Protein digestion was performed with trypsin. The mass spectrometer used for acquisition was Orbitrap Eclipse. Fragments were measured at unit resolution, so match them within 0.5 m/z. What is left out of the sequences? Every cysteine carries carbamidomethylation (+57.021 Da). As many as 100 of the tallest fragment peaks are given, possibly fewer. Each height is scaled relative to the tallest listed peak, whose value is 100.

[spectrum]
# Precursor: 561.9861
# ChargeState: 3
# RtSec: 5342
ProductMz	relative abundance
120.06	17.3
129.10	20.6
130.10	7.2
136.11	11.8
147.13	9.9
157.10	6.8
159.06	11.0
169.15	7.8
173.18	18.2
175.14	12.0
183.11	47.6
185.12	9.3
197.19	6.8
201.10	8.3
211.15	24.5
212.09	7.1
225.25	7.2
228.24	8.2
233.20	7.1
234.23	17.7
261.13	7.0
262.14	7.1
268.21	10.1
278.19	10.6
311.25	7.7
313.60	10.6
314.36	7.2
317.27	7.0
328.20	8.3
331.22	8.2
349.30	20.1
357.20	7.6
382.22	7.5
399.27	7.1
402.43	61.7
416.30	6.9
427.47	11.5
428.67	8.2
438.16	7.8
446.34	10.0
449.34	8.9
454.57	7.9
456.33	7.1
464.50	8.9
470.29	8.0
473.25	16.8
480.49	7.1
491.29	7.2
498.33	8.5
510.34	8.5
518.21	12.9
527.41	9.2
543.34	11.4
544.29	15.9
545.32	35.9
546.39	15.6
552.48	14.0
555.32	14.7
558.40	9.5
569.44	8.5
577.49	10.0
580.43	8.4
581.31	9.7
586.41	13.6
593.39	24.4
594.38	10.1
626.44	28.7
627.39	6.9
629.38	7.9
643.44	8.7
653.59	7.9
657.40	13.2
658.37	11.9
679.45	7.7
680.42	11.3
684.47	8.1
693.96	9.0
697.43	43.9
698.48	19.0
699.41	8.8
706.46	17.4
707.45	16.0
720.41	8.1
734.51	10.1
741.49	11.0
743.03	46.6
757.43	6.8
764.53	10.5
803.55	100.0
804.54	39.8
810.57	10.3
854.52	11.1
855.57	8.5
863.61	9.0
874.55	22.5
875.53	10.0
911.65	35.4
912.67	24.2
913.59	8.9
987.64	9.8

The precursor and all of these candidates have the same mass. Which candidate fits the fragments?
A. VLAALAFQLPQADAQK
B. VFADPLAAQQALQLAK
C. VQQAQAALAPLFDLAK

Answer C: VQQAQAALAPLFDLAK.

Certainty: 99%
Annotation:
120.06	imm F
147.13	y1
211.15	b2-NH3
228.24	b2
331.22	y3
399.27	a4
402.43	y7²⁺
446.34	y4
555.32	b5
593.39	y5
594.38	y5 M+1
626.44	b6
627.39	b6 M+1
629.38	y12²⁺
679.45	b7-H2O
680.42	b7-NH3
697.43	b7
698.48	b7 M+1
706.46	y6
803.55	y7
804.54	y7 M+1
810.57	b8
874.55	y8
875.53	y8 M+1
987.64	y9